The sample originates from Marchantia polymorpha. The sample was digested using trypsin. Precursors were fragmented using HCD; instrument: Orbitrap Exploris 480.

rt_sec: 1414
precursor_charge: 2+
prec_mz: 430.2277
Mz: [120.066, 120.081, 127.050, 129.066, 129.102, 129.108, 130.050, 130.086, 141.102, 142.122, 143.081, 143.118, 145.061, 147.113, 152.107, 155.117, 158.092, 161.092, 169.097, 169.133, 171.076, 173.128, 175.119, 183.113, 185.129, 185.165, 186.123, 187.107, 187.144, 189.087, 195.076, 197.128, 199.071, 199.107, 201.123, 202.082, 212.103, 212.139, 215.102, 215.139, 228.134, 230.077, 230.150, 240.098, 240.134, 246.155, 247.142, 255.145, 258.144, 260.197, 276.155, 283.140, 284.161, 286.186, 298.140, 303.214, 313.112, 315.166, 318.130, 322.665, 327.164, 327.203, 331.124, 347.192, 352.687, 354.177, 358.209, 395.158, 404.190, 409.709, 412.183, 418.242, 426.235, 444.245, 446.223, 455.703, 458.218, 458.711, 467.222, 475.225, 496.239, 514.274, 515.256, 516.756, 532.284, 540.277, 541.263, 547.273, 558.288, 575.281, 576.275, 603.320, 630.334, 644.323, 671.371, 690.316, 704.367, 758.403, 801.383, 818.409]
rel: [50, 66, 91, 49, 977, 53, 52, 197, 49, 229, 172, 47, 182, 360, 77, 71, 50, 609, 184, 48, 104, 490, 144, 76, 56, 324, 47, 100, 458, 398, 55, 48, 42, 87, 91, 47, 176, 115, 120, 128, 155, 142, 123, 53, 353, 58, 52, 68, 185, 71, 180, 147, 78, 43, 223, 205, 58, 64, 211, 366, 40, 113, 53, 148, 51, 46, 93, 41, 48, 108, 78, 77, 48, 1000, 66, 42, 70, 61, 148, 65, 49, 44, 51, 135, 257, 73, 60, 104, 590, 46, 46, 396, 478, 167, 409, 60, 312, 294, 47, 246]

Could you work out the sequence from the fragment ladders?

The precursor's neutral mass is 858.441 Da, given m/z 430.2277 and charge 2+.

y series, read from the C-terminus, beginning at water plus a proton (19.018):
y1 147.113: +128.095 = K
y2 276.155: +129.042 = E
y3 347.192: +71.037 = A
y4 444.245: +97.053 = P
y5 558.288: +114.043 = N
y6 671.371: +113.083 = L/I
y7 758.403: +87.032 = S
Difference between MH+ and the last y ion: 101.05 = T

Record: peptide TSINPAEK, matched; mass 858.445 Da, calculated. The mass differences alone cannot distinguish L from I.

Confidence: very high, 99%
Peak assignments: 147.113 y1; 276.155 y2; 347.192 y3; 444.245 y4; 558.288 y5; 671.371 y6; 758.403 y7; 189.087 b2; 129.102 y1-H2O; 130.086 y1-NH3; 258.144 y2-H2O; 426.235 y4-H2O; 540.277 y5-H2O; 541.263 y5-NH3; 171.076 b2-H2O; 284.161 b3-H2O; 496.239 b5-NH3; 161.092 a2; 283.140 internal NPA; 298.140 internal PAE; 315.166 internal SIN; 412.183 internal NPAE